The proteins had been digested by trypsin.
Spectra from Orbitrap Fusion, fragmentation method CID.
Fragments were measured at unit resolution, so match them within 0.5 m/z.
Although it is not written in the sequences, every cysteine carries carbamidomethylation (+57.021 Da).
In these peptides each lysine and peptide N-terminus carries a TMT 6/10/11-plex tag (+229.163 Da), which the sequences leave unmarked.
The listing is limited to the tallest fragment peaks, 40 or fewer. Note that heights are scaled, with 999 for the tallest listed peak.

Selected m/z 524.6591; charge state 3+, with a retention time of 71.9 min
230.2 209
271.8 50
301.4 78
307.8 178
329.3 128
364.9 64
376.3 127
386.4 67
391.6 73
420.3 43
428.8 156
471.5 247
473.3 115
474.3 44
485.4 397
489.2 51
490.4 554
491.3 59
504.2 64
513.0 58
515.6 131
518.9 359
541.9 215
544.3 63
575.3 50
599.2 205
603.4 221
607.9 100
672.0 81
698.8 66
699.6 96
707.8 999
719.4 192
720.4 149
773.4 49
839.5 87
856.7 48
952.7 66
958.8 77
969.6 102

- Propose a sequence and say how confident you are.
  LRDNAGLINK [confident]

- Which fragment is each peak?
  {"376.3": "y1", "490.4": "y2", "603.4": "y3", "773.4": "y5", "307.8": "b3²⁺", "364.9": "b4²⁺", "428.8": "b6²⁺", "969.6": "b7", "485.4": "b7²⁺", "541.9": "b8²⁺", "599.2": "b9²⁺", "473.3": "y2-NH3", "839.5": "b6-NH3", "471.5": "a2 or y7-NH3²⁺", "518.9": "precursor-H2O³⁺", "474.3": "y2-NH3+i", "491.3": "y2+i"}

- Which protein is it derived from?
  Glycine cleavage system H protein (PAPYR_640, B0F467), residues 96 to 105.

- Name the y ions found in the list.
  y1, y2, y3 and y5.

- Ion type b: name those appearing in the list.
  b3, b4, b6, b7, b8 and b9.

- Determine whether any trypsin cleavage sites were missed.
  Yes; the enzyme missed 1, after R2.